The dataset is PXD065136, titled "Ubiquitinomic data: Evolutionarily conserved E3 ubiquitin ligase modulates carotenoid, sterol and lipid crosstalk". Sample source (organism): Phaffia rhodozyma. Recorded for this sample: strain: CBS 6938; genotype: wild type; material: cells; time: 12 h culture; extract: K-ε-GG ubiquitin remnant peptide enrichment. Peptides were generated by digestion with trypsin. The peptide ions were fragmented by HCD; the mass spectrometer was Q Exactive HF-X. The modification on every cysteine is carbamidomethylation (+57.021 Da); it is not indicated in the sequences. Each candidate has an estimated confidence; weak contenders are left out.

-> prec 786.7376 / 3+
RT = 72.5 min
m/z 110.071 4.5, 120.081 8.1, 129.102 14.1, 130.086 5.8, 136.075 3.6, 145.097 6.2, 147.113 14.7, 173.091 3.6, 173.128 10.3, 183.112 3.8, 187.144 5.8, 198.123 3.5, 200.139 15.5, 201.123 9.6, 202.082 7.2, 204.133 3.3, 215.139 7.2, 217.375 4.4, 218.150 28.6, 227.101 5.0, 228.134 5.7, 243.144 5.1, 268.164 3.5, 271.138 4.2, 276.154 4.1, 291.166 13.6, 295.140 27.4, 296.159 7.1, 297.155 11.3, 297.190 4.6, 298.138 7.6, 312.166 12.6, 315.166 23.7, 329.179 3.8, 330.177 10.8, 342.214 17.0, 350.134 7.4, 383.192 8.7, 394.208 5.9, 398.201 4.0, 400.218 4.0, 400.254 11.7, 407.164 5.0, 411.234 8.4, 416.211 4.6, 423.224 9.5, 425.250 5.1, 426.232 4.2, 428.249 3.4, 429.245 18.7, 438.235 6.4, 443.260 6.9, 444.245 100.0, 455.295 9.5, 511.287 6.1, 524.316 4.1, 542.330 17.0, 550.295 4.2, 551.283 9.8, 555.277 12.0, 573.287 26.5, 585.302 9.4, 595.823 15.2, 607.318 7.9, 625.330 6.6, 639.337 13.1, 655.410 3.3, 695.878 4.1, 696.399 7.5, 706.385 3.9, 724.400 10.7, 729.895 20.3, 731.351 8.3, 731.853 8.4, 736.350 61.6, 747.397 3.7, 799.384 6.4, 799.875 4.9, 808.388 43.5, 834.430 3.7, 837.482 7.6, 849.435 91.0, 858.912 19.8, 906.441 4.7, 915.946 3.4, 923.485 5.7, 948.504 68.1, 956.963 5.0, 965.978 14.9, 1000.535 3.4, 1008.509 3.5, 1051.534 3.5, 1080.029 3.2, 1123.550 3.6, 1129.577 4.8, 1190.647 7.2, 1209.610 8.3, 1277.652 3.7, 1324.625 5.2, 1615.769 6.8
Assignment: ISNITLTPGHDGTQSATIQFEK (very strong)
PTMs: none
Formula: C102H164N28O36
Matched intensity: 27%
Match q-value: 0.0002
Organism: Phaffia rhodozyma
Precursor neutral mass: 2357.191 Da
Residues the ladder does not order: I1-S2, T5-L6, P8-G9, G12-T13, S15-I18
Fragment matches: {"y1": 147.11, "y2": 276.15, "y3": 423.22, "y4": 551.28, "y8": 923.49, "y9": 1051.53, "y11": 1209.61, "y12": 1324.63, "y13(2+)": 731.35, "y15": 1615.77, "y15(2+)": 808.39, "y16(2+)": 858.91, "y18(2+)": 965.98, "b2": 201.12, "b3": 315.17, "b4": 428.25, "y1-H2O": 129.10, "y1-NH3": 130.09, "y6-H2O": 747.40, "y15-H2O(2+)": 799.38, "y15-NH3(2+)": 799.88, "b2-H2O": 183.11, "b3-H2O": 297.16, "b3-NH3": 298.14, "b5-H2O": 511.29, "a2": 173.13, "a4": 400.25, "int NIT": 329.18, "int PGHD": 407.16, "int SNIT": 416.21, "imm(H)": 110.07, "imm(F)": 120.08, "y13(2+) M+1": 731.85}